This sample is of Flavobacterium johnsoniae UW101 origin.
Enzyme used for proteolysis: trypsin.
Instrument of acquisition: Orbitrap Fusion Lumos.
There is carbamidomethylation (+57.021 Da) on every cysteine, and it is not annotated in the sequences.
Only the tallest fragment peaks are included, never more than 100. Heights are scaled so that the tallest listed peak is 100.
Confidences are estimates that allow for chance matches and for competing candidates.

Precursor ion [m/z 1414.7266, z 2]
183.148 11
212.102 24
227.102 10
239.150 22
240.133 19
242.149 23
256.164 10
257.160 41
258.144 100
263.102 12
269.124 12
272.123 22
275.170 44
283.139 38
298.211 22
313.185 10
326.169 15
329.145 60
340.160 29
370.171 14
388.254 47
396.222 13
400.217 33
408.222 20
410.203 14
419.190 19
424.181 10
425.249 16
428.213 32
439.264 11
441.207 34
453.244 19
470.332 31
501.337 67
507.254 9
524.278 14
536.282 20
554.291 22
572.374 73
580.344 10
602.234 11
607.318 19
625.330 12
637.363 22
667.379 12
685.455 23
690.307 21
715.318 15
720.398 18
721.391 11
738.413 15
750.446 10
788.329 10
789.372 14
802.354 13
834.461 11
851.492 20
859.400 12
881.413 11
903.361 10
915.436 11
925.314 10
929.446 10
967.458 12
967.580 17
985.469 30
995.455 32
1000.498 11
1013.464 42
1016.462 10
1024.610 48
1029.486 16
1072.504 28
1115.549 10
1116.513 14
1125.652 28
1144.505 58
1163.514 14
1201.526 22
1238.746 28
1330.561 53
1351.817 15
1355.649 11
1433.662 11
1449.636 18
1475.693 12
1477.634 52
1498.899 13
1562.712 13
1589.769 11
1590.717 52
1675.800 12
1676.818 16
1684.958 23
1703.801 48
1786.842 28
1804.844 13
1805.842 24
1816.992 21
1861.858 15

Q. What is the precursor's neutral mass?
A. M = (m/z − 1.00728) × 2 = 2827.439 Da.

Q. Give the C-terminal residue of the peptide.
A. Lysine, K.

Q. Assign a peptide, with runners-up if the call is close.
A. N[Deamidated]GVGVFDVSHMGEFLLTGPNALALIQK
Estimated probability: 98%

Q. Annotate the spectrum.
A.
  258.14 y2-NH3
  572.37 y5
  501.34 y4
  329.15 b4
  1144.51 b11
  1330.56 b13
  1590.72 b15
  1477.63 b14
  1703.80 b16
  1024.61 y10
  388.25 y3
  275.17 y2
  1013.46 b10
  257.16 y2-H2O
  283.14 int PNA
  400.22 a5
  995.46 b10-H2O
  428.21 b5
  985.47 a10
  340.16 int GPNA
  1238.75 y12
  1125.65 y11
  1072.50 b21 2+
  1786.84 b17-H2O
  212.10 int PN
  1805.84 b17 13C
  685.46 y6
  242.15 int IQ
  1684.96 y16
  298.21 int LAL
  272.12 b3
  1201.53 b12
  690.31 b7
  419.19 int GVFD
  1449.64 a14
  967.58 y9
  1676.82 a16 13C
  1351.82 y13
  1861.86 b18
  1116.51 a11
  789.37 b8
  370.17 int TGPN
  410.20 b5-H2O
  1498.90 y14
  1804.84 b17
  396.22 int PNAL
  1675.80 a16
  263.10 int FD
  269.12 int GPN
  834.46 y16-NH3 2+
  580.34 int PNALAL
  256.16 int VGV
  313.19 int GVGV

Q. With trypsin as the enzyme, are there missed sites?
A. No missed cleavages.